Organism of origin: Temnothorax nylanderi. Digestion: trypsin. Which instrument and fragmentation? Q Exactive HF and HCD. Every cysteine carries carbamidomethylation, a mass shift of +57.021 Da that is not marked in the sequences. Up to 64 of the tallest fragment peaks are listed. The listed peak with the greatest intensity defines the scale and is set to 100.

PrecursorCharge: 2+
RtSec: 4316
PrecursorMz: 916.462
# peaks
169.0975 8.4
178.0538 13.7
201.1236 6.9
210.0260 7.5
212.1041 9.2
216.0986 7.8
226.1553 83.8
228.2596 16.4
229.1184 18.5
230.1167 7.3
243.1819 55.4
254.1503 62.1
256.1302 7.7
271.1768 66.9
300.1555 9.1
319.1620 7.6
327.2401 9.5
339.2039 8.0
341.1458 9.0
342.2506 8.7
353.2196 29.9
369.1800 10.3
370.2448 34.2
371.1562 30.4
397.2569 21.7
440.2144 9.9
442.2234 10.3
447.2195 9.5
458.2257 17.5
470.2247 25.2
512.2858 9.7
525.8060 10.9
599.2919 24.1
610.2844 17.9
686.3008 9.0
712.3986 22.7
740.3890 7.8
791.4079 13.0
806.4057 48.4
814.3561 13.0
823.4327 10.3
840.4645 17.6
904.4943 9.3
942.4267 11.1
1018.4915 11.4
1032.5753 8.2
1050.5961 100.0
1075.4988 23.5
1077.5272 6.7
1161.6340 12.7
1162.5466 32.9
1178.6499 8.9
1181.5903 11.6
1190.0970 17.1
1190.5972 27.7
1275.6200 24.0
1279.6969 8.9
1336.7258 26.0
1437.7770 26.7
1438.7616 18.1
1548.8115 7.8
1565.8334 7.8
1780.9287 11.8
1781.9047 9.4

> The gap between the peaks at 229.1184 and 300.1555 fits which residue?
The two peaks differ by 71.0371; this matches alanine (A), residue mass 71.0371.

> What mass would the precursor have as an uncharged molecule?
It comes to 1830.909 Da, via (m/z − 1.00728) × 2.

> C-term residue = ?
K, that is, lysine.

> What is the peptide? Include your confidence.
  VEASAVLSGPDPVYQGDK, probability 99%

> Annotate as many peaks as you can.
319.1620 y3, 447.2195 y4, 610.2844 y5, 806.4057 y7, 1018.4915 y9, 1075.4988 y10, 1162.5466 y11, 1275.6200 y12, 229.1184 b2, 300.1555 b3, 458.2257 b5, 369.1800 b4-H2O, 440.2144 b5-H2O, 201.1236 a2

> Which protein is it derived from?
6-phosphogluconate dehydrogenase, decarboxylating (LOC112460574, A0A6J1QGY5, Temnothorax curvispinosus), residues 298 to 315; number of other genes with the same peptide: 1.

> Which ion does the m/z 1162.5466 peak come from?
Ion: y11. m/z: 1162.5466. Corresponds to the last 11 residues (SGPDPVYQGDK), charge 1+.

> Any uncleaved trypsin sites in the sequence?
Zero.